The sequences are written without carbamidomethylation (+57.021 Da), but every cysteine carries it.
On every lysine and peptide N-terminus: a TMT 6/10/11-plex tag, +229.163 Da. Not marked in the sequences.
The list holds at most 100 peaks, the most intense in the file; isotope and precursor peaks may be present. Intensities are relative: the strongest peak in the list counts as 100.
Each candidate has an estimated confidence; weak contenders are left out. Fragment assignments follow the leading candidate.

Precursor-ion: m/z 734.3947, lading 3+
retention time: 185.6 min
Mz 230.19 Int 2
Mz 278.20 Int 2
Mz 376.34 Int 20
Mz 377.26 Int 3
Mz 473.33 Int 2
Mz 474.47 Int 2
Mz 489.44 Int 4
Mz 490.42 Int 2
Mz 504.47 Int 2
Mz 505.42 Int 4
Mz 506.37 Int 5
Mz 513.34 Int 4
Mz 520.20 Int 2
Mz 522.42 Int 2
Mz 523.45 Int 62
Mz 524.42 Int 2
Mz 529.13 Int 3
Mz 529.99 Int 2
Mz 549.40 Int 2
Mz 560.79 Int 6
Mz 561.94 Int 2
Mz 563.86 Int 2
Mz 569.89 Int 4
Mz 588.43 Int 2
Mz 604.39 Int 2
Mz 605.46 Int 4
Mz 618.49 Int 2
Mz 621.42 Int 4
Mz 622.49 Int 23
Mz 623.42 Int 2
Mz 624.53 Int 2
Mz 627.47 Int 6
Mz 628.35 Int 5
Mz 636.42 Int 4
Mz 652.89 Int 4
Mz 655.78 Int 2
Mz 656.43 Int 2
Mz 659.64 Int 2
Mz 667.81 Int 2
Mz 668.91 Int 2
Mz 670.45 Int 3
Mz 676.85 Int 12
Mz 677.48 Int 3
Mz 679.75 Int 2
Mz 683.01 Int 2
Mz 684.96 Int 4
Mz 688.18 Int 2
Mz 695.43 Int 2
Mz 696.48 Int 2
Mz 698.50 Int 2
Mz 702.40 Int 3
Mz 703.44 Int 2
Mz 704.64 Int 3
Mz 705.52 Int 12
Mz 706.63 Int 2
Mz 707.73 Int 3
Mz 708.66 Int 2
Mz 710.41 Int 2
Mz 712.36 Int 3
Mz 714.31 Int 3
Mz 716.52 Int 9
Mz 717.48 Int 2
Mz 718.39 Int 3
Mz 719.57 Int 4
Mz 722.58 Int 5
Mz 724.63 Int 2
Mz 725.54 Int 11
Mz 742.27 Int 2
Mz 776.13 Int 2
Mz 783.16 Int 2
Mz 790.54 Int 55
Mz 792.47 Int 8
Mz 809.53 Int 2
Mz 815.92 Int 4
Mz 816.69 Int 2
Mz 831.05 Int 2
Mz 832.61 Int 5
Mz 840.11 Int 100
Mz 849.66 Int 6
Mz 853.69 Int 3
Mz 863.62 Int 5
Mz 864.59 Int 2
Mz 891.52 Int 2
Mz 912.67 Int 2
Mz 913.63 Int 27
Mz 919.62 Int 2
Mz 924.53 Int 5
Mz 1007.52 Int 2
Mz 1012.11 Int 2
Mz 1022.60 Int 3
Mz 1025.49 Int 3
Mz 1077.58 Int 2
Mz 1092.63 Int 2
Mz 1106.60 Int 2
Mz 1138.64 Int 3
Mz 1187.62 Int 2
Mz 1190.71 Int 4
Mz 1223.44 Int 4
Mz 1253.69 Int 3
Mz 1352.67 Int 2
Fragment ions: 376.34 y1 +K; 523.45 y2 +F; 622.49 y3 +V; 792.47 y5 +GL; 849.66 y6 +G; 924.53 b6; 1025.49 b7 +T; 1138.64 b8 +L; 569.89 b8++; 1253.69 b9 +D; 627.47 b9++; 1352.67 b10 +V; 676.85 b10++; 705.52 b11++ +G; 790.54 b13++ +GL; 840.11 b14++ +V; 913.63 b15++ +F; 505.42 y2-H2O; 506.37 y2-NH3; 605.46 y3-NH3; 832.61 y6-NH3; 377.26 y1 13C; 524.42 y2 13C; 623.42 y3 13C
Assignment: GQYCDATLDVGGLVFK, probability 99%
Mods: only the fixed ones; Elemental formula: C93[13C]8H159N21[15N]2O29S; Monoisotopic mass: 2200.1604 Da; Error: +0.9 ppm; Source protein: Zinc finger and BTB domain-containing protein 48 (ZBTB48, P10074); Organism: Homo sapiens; Measured neutral mass: 2200.162 Da

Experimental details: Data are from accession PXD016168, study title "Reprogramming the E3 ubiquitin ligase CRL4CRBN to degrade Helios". Organism(s): Homo sapiens. The protein sample was treated with trypsin for digestion. Mass spectrometer: Orbitrap Fusion Lumos. Fragmentation method: CID. Expect fragment mass errors of up to 0.5 m/z.